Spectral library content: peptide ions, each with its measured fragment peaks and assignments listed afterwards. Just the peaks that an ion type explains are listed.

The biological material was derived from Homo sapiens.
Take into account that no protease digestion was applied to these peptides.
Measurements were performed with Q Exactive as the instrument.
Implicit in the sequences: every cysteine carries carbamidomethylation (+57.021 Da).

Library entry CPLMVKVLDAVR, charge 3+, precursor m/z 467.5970
133.043 : 31 = a1+
175.119 : 16 = y1+
342.185 : 16 = internal PLM
345.224 : 48 = y3+
371.174 : 29 = b3+
460.251 : 71 = y4+
502.215 : 20 = b4+
573.335 : 100 = y5+
601.280 : 18 = b5+
672.404 : 69 = y6+
800.497 : 55 = y7+
811.419 : 17 = b7-NH3+
899.566 : 21 = y8+
1030.604 : 33 = y9+
1143.696 : 35 = y10+
1240.747 : 65 = y11+
1400.768 : 13 = parent+
Confidence: confident, 99%

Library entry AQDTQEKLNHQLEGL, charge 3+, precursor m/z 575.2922
101.071 : 23 = imm. Q
102.056 : 12 = imm. E
110.072 : 47 = imm. H
132.103 : 55 = y1+
172.109 : 7 = a2+
183.077 : 61 = b2-NH3+
189.124 : 55 = y2+
200.104 : 69 = b2+
300.157 : 10 = y3-H2O+
315.132 : 11 = b3+
327.130 : 11 = internal QDT-H2O
345.141 : 7 = internal QDT
810.405 : 9 = y7+
1165.561 : 17 = b10+
1293.621 : 35 = b11+
1409.742 : 22 = y12+
1506.760 : 21 = y13-H2O+
1524.770 : 100 = y13+
1535.745 : 25 = b13+
1592.765 : 16 = b14+
1634.806 : 15 = y14-H2O+
1635.809 : 21 = y14-NH3+
Confidence: confident, 99%

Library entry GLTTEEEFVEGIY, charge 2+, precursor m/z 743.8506
102.055 : 13 = imm. E
120.081 : 18 = imm. F
136.076 : 45 = imm. Y
143.118 : 36 = a2+
169.061 : 4 = internal EG-H2O
171.113 : 22 = b2+
182.081 : 100 = y1+
187.071 : 12 = internal EG
219.149 : 4 = internal FV-CO
229.118 : 8 = internal VE
231.097 : 4 = internal TE
247.144 : 4 = internal FV
254.150 : 10 = b3-H2O+
259.091 : 6 = internal EE
272.160 : 11 = b3+
286.140 : 10 = internal VEG
295.165 : 9 = y2+
300.155 : 11 = internal EGI
355.197 : 7 = b4-H2O+
360.140 : 4 = internal TEE
376.187 : 4 = internal EFV
399.224 : 4 = internal VEGI
406.161 : 5 = internal EEF
433.207 : 5 = internal FVEG
461.188 : 5 = internal TTEE
484.241 : 7 = b5-H2O+
489.184 : 5 = internal TEEE
502.253 : 4 = b5+
505.230 : 4 = internal EEFV
613.283 : 5 = b6-H2O+
631.297 : 5 = b6+
760.338 : 10 = b7+
889.393 : 16 = b8-H2O+
907.404 : 16 = b8+
988.462 : 10 = b9-H2O+
1006.473 : 11 = b9+
1135.522 : 4 = b10+
1174.527 : 9 = b11-H2O+
1192.537 : 13 = b11+
Confidence: confident, 99%